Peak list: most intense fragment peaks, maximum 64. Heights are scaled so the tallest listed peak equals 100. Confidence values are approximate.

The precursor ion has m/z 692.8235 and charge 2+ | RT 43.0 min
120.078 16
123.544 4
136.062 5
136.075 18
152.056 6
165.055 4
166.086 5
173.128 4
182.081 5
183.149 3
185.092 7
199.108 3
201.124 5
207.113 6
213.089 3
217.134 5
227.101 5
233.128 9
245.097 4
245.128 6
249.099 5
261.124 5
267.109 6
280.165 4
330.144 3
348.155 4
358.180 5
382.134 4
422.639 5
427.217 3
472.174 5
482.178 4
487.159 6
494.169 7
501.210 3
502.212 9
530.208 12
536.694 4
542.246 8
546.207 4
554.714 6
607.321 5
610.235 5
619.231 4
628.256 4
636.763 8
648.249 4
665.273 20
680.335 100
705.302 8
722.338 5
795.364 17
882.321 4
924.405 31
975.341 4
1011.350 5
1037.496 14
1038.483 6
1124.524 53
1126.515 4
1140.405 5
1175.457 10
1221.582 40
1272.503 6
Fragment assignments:
m/z 182.081: y1
m/z 680.335: y6
m/z 795.364: y7
m/z 924.405: y8
m/z 1037.496: y9
m/z 1124.524: y10
m/z 1221.582: y11
m/z 261.124: b2
m/z 348.155: b3
m/z 705.302: b6
m/z 330.144: b3-H2O
m/z 233.128: a2
m/z 173.128: int SL-CO
m/z 185.092: int PS
m/z 201.124: int SL
m/z 213.089: int DP
m/z 427.217: int PSLE
m/z 542.246: int PSLED
m/z 136.075: imm. Y
Matches:
1) YPSLEDPASSRY (confident, 99%)
Mods: none
Matched intensity: 56%
Bond coverage: 7 of 11
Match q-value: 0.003
Taxon: Homo sapiens

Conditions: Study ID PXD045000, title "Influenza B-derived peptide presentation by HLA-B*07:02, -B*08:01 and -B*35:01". Species of origin: Homo sapiens. Sample conditions: strain: C1R.B*35:01; material: B-lymphoblastoid cells; genotype: transfected with HLA-B*35:01; treatment: uninfected; extract: HLA class I peptides immunopurified with W6/32 antibody; fraction: pool 6. Measurement was carried out with no protease digestion. Instrument of acquisition: Q Exactive.